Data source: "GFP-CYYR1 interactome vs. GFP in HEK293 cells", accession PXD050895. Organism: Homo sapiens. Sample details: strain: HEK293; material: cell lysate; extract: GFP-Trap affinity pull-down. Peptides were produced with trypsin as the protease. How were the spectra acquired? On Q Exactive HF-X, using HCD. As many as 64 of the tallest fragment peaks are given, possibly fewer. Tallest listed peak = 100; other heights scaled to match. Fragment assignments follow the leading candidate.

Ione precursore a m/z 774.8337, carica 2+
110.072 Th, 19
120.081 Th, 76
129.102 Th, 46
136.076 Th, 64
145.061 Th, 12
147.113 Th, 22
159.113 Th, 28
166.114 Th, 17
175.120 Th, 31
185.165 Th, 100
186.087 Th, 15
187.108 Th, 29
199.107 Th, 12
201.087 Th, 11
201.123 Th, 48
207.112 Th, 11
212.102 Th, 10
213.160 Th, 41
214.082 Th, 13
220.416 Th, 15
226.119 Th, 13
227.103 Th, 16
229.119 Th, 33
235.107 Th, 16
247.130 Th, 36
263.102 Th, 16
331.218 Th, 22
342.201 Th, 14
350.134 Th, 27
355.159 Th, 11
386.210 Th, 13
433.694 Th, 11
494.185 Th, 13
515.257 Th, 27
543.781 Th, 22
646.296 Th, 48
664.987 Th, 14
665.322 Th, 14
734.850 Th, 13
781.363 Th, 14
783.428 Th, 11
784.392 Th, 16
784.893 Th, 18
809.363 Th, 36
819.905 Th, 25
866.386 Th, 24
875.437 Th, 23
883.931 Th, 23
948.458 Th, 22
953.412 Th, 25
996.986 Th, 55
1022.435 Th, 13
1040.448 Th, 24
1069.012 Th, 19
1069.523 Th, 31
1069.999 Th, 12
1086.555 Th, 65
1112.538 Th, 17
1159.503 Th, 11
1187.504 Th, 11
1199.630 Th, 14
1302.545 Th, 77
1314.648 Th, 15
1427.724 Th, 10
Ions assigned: 247.130: y2, 386.210: b4, 515.257: b5, 646.296: b6, 809.363: b7, 866.386: b8, 433.694: b8++, 953.412: b9, 1040.448: b10, 1187.504: b11, 1302.545: b12, 229.119: y2-H2O, 1022.435: b10-H2O, 781.363: a7, 350.134: internal SFD, 120.081: imm. F, 136.076: imm. Y
Proposed peptides:
  RSAAEMYGSSFDLD | 99%
Theoretical neutral mass: 1547.6562 Da; Share of listed intensity explained: 35%; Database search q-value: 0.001; Measured neutral mass: 1547.653 Da; Termini: one end was not made by the enzyme; Order not shown by the fragments: R1-A4, L13-D14